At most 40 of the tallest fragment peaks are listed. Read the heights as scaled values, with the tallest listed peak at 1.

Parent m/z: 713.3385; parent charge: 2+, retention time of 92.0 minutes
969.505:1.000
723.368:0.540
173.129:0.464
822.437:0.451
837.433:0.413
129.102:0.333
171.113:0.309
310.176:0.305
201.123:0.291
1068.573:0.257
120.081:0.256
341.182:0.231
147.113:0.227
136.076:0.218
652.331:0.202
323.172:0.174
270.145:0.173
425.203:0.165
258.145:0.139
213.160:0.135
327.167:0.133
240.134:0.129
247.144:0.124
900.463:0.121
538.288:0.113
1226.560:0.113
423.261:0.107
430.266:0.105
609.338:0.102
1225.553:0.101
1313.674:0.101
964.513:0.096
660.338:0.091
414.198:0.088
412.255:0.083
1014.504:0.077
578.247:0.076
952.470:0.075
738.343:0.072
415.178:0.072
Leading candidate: VTSDADPMWYLK, 98%
Chemical formula: C65H96N14O20S
Calculated monoisotopic mass: 1424.6646 Da
Error: -1.5 ppm
Bond coverage: 5 of 11
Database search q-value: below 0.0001
Explained peaks:
129.102 → y1-H2O+
136.076 → immonium Y
147.113 → y1+
173.129 → a2+
201.123 → b2+
270.145 → b3-H2O+
415.178 → PMW internal
423.261 → y3+
578.247 → PMWY internal
609.338 → y4+
837.433 → y6+
1225.553 → y10+
1226.560 → y10+ isotope

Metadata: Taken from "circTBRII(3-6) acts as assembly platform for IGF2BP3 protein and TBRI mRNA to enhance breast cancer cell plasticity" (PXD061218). Sampled organism(s): Homo sapiens. Sample details: strain: MDA-MB-231; material: cell lysate; extract: RNA pull-down with biotinylated antisense probe, on-bead tryptic digest. Proteolysis was carried out with trypsin. The fragmentation method was HCD, and the measurements were made on Orbitrap Exploris 480.